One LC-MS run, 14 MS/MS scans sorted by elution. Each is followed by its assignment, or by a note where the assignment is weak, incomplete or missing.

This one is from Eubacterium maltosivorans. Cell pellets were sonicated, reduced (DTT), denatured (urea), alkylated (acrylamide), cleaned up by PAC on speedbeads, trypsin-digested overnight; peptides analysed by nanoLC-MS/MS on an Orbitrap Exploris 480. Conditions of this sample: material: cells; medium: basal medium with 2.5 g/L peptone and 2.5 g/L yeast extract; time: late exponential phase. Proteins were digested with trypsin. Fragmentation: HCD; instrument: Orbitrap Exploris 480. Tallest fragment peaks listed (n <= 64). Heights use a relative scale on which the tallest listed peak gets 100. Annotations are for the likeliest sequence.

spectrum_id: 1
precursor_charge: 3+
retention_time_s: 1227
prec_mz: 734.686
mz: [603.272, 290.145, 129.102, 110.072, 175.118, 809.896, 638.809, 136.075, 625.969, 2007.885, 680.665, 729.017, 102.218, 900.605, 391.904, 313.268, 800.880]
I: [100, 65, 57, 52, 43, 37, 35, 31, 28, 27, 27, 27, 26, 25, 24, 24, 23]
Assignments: y1 175.118, y2 290.145, y5 603.272, y14(2+) 809.896, b10(2+) 638.809, y14-18(2+) 800.880, prec-17(3+) 729.017, H immonium 110.072, Y immonium 136.075
Candidates:
1) YYKEHVDILDVSHPTDDR, probability 90%

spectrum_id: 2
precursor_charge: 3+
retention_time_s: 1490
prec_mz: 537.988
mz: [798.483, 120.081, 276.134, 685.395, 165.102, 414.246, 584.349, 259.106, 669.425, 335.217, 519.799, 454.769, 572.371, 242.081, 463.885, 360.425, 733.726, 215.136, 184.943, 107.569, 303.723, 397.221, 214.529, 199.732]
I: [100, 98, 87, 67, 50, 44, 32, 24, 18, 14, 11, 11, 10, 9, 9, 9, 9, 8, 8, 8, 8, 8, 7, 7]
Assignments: y6 572.371, y7 669.425, y7(2+) 335.217, y9(2+) 414.246
Candidates:
1) MLKEGIIASPGIAIAK, probability 55%

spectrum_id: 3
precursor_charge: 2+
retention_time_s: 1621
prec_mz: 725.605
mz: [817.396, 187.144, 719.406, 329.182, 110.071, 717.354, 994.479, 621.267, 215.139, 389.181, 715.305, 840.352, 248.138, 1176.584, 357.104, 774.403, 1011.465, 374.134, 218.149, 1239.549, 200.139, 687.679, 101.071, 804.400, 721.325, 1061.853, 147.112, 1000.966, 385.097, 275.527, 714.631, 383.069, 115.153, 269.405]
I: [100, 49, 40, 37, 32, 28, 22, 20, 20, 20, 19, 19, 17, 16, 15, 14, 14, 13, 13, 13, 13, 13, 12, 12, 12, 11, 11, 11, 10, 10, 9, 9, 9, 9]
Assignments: none
Candidates: unassigned

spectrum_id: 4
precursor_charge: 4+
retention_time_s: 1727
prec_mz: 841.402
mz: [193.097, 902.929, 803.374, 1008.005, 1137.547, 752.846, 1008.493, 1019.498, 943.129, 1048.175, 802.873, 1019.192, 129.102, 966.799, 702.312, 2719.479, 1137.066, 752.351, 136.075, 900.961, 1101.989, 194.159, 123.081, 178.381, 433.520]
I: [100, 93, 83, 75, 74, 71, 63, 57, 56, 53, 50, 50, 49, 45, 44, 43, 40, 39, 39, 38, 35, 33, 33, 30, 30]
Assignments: y13(2+) 752.351, y14(2+) 802.873, y16(2+) 902.929, y18(2+) 1008.005, y28(3+) 1048.175, a2 193.097, Y immonium 136.075, y13(2+) iso1 752.846, y14(2+) iso1 803.374
Candidates:
1) GYSGTAVYYKEEPLSITTGLSDDRFNHEGR, probability 60%

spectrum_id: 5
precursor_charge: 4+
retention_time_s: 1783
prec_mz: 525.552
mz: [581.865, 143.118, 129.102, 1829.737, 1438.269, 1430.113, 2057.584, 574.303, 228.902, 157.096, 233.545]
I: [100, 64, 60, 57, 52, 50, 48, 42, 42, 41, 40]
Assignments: y11(2+) 581.865, b9(2+) 574.303, y1-18 129.102
Candidates:
1) KYQWVTMPLALHGTVVKK, probability 60%

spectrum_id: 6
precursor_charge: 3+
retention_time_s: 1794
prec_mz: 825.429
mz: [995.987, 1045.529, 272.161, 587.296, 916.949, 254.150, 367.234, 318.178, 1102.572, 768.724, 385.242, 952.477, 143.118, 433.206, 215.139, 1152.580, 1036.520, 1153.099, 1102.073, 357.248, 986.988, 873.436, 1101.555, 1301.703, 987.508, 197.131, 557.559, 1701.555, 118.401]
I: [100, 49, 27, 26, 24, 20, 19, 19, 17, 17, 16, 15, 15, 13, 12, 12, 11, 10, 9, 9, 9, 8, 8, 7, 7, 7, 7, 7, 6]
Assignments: y4 318.178, y21(2+) 1101.555, b3 272.161, b4 385.242, b13 1301.703, y19-17(2+) 986.988, y20-17(2+) 1036.520, b3-18 254.150, b4-18 367.234, a2 143.118, a4 357.248
Candidates:
1) GITLVSASTLDKDLRDQVENGGGK isolated at M+1, probability 35%

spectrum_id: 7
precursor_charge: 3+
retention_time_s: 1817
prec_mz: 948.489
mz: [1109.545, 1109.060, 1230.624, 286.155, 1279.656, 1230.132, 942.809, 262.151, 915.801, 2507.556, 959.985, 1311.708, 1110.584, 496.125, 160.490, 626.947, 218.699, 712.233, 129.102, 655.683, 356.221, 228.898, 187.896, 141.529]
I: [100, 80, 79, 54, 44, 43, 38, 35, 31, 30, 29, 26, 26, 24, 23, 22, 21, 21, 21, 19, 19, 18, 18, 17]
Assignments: y2 262.151, y20(2+) 1109.060, y22(2+) 1230.132, y23(2+) 1279.656, b2 286.155, prec-17(3+) 942.809, internal EIL 356.221, y22(2+) iso1 1230.624
Candidates:
1) VWVNKGEILTGRENILAVSEEEDSR, probability 60%

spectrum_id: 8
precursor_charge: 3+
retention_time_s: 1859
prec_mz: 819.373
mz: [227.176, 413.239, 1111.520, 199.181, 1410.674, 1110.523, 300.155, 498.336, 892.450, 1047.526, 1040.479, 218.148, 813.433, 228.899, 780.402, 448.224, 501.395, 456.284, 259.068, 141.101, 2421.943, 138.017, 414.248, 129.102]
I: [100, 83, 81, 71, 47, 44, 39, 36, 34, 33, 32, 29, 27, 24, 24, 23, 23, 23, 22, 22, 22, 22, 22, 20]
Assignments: none
Candidates: none found

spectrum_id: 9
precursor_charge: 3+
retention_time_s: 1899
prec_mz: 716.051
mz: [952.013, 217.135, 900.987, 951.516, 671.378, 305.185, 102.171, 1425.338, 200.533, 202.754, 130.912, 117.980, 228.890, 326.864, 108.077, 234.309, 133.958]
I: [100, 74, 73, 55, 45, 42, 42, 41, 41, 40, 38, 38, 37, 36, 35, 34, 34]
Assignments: y13(2+) 671.378, y17(2+) 900.987, y18(2+) 951.516, a2 217.135, y18(2+) iso1 952.013
Candidates:
1) IMTMTINPDKIRDVIGSGGK, probability 60%

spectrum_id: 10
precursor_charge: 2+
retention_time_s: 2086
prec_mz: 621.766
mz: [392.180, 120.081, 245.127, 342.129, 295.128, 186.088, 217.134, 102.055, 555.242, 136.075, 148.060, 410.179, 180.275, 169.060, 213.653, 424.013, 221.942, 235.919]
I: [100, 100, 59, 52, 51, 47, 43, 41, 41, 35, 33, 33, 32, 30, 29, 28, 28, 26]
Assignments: y1 148.060, y2 295.128, y3 392.180, y4 555.242, b2 186.088, b2-17 169.060, internal PF-28 217.134, internal PF 245.127, E immonium 102.055, F immonium 120.081, Y immonium 136.075
Candidates:
1) GQWGMQYPFE, probability 95%

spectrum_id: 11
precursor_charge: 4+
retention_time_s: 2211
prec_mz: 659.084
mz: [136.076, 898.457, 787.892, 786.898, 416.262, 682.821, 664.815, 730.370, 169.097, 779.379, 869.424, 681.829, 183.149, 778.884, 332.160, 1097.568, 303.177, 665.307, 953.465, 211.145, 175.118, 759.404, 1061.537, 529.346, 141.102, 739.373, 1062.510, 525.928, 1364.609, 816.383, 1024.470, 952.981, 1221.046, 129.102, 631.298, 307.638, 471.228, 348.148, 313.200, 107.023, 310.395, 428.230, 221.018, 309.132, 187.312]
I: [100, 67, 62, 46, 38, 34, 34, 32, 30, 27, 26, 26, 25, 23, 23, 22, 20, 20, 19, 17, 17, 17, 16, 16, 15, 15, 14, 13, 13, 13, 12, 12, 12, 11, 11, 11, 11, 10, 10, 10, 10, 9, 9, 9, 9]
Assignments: none
Candidates: not identified

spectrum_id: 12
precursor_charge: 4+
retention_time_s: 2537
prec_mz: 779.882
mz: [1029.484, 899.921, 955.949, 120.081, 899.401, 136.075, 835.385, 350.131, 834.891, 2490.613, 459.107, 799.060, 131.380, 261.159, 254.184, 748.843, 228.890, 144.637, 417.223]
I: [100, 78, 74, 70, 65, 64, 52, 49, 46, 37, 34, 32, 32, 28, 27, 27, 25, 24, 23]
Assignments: y12(2+) 748.843, y14(2+) 834.891, y15(2+) 899.401, y16(2+) 955.949, y17(2+) 1029.484, b3 350.131, internal IF 261.159, F immonium 120.081, Y immonium 136.075, y14(2+) iso1 835.385
Candidates:
1) EGYIQIQNIFLETAANEKEHAEMFYK, probability 60%

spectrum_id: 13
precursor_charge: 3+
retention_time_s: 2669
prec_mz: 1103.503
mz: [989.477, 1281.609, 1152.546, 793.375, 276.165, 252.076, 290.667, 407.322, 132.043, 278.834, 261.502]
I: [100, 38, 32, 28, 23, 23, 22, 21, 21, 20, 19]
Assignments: y2 276.165, y7 793.375, y9 989.477, y10 1152.546, y11 1281.609
Candidates:
1) YIVENEGLDGEAMMVGFTAEYPVSLSDDTR, probability 60%

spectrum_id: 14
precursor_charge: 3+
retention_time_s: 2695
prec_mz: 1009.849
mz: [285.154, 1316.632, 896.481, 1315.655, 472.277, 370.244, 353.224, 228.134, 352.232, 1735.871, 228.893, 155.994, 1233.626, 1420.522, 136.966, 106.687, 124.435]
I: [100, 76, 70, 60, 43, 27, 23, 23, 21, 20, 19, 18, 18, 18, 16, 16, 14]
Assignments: y4 472.277, y8 896.481, y23(2+) 1315.655, b2 228.134, b3 285.154
Candidates:
1) LNGLPDLEILDHDAIMEIEPNVNPEVK, probability 60%